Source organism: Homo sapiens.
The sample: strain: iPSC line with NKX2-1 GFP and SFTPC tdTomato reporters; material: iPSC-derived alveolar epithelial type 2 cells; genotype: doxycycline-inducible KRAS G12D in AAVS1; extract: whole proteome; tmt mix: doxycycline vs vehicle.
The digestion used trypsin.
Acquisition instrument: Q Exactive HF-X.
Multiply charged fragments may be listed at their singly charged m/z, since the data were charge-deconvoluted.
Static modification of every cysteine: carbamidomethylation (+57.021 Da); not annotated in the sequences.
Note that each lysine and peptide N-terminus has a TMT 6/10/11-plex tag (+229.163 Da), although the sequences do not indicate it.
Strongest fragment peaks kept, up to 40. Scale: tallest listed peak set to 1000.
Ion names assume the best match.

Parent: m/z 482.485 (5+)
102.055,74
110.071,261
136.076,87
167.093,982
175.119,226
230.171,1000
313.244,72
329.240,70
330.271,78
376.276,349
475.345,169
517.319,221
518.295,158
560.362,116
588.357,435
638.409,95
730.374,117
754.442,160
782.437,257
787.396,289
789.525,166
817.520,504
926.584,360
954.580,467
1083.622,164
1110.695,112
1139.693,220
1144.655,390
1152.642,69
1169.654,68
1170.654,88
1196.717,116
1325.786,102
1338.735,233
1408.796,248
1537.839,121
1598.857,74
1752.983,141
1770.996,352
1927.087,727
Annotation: y1 376.276, y2 475.345, y3 638.409, y5 1110.695, y7 1325.786, b3 817.520, b4 954.580, b5 1083.622, b6 1170.654, b9 1770.996, b6-H2O 1152.642, b9-H2O 1752.983, a3 789.525, a4 926.584, immonium E 102.055, immonium H 110.071, immonium Y 136.076, intact tag 230.171
Interpretation: TEKHESQKDYVK (0.99)
Calculated mass: 2407.3882 Da; Species: Homo sapiens; Residues whose order the peaks leave open: T1-K3, K8-D9